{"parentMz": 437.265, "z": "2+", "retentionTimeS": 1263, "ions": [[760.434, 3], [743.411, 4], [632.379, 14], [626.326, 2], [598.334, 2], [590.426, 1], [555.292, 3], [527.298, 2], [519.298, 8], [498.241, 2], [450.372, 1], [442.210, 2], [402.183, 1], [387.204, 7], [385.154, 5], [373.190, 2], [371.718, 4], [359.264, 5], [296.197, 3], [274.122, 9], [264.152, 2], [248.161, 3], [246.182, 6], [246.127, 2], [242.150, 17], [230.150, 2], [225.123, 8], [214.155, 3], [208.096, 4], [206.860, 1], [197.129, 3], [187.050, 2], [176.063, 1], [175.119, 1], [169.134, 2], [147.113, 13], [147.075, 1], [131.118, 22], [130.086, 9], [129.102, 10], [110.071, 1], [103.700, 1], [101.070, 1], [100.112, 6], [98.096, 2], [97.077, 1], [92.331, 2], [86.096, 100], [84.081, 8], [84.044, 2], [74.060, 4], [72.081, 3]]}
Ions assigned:
| m/z | ion |
|---|---|
| 147.113 | y1 +K |
| 246.182 | y2 +V |
| 359.264 | y3 +L |
| 519.298 | y4 +C(+57.02) |
| 632.379 | y5 +I |
| 760.434 | y6 +Q |
| 242.150 | b2 +LQ |
| 129.102 | y1-H2O |
| 130.086 | y1-NH3 |
| 743.411 | y6-NH3 |
| 225.123 | b2-NH3 |
| 498.241 | b4-NH3 |
| 214.155 | a2 |
| 246.127 | IC(+57.02)-CO internal |
| 274.122 | IC(+57.02) internal |
| 373.190 | C(+57.02)LV internal |
| 387.204 | IC(+57.02)L internal |
| 402.183 | QIC(+57.02) internal |
| 72.081 | Imm-V |
| 84.044 | Imm-Q-NH3 |
| 84.081 | Imm-K-NH3 |
| 86.096 | Imm-L/I |
| 101.070 | Imm-Q |
Top hit: LQIC(+57.02)LVK (prob. 99%)
Modified residues: carbamidomethylation on C4 | Intensity explained: 73% | Bonds covered: 6 of 6 | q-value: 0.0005 | Neutral mass: 872.515 Da | Residues the ladder does not order: none

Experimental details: The study sought Arabidopsis apoplastic proteases that cleave bacterial flagellin at the C-terminus of the flg22 epitope. Proteins secreted into submerged culture medium were separated by native two-dimensional electrophoresis, active gel pieces were found with a fluorescence-quenching substrate and identified by in-gel digestion proteomics. Flagellin digests made with medium from wild-type and subtilase mutant plants were compared, and the leaf apoplast proteome was compared with the submerged culture medium proteome. Sample conditions: organism: Arabidopsis thaliana; strain: Columbia; material: native 2D gel piece of submerged culture medium; genotype: wild type; medium: B5 liquid medium with 1% sucrose; extract: in-gel Lys-C/trypsin digest. Peptides were generated by digestion with trypsin. Tandem mass spectra were obtained on Q Exactive by means of HCD fragmentation.